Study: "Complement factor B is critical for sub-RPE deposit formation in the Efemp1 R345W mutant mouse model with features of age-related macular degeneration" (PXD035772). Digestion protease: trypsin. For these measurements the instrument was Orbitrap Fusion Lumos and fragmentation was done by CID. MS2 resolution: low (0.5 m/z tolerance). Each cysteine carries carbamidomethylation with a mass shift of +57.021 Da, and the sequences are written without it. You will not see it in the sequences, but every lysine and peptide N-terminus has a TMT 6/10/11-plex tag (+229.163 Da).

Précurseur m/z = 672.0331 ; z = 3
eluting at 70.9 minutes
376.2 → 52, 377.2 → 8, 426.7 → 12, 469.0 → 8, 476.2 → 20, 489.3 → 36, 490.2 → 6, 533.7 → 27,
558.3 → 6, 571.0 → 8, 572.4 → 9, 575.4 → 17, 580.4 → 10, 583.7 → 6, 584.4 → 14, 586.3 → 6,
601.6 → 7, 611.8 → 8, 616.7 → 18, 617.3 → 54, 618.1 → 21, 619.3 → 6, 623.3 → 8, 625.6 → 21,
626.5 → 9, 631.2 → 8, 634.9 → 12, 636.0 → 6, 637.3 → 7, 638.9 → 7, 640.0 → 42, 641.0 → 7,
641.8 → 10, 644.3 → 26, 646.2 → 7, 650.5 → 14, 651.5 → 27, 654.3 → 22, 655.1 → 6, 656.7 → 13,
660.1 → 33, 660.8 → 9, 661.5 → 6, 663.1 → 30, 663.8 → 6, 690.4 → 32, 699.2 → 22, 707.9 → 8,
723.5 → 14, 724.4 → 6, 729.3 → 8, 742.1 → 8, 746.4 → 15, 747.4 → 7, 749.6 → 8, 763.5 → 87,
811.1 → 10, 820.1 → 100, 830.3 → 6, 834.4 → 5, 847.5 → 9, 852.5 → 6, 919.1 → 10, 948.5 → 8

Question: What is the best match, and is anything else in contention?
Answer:
#1 EHVQEVDTTEQLK 0.99

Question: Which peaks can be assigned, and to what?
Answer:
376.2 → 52 y1, 377.2 → 8 y1 M+1, 426.7 → 12 b5^2, 469.0 → 8 unassigned, 476.2 → 20 b6^2, 489.3 → 36 y2, 490.2 → 6 y2 M+1, 533.7 → 27 b7^2,
558.3 → 6 unassigned, 571.0 → 8 unassigned, 572.4 → 9 unassigned, 575.4 → 17 b8-H2O^2, 580.4 → 10 unassigned, 583.7 → 6 unassigned, 584.4 → 14 b8^2, 586.3 → 6 unassigned,
601.6 → 7 unassigned, 611.8 → 8 unassigned, 616.7 → 18 unassigned, 617.3 → 54 y3, 618.1 → 21 unassigned, 619.3 → 6 unassigned, 623.3 → 8 unassigned, 625.6 → 21 unassigned,
626.5 → 9 unassigned, 631.2 → 8 unassigned, 634.9 → 12 b9^2, 636.0 → 6 unassigned, 637.3 → 7 y9-H2O^2, 638.9 → 7 unassigned, 640.0 → 42 unassigned, 641.0 → 7 unassigned,
641.8 → 10 unassigned, 644.3 → 26 unassigned, 646.2 → 7 unassigned, 650.5 → 14 unassigned, 651.5 → 27 unassigned, 654.3 → 22 unassigned, 655.1 → 6 unassigned, 656.7 → 13 unassigned,
660.1 → 33 unassigned, 660.8 → 9 unassigned, 661.5 → 6 unassigned, 663.1 → 30 unassigned, 663.8 → 6 unassigned, 690.4 → 32 b10-H2O^2, 699.2 → 22 b10^2, 707.9 → 8 unassigned,
723.5 → 14 unassigned, 724.4 → 6 unassigned, 729.3 → 8 unassigned, 742.1 → 8 unassigned, 746.4 → 15 y4, 747.4 → 7 y4 M+1, 749.6 → 8 unassigned, 763.5 → 87 b11^2,
811.1 → 10 unassigned, 820.1 → 100 b12^2, 830.3 → 6 unassigned, 834.4 → 5 b5-H2O, 847.5 → 9 y5, 852.5 → 6 b5, 919.1 → 10 unassigned, 948.5 → 8 y6

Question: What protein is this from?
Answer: Myelin regulatory factor (Myrf, Q3UR85), residues 593 to 605.

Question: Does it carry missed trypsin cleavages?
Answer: The peptide contains none.

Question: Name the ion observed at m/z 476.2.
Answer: The signal at m/z 476.2 is annotated b6^2: the first 6 residues (EHVQEV), charge 2+.

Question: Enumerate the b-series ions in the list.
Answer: b5, b6, b7, b8, b9, b10, b11 and b12.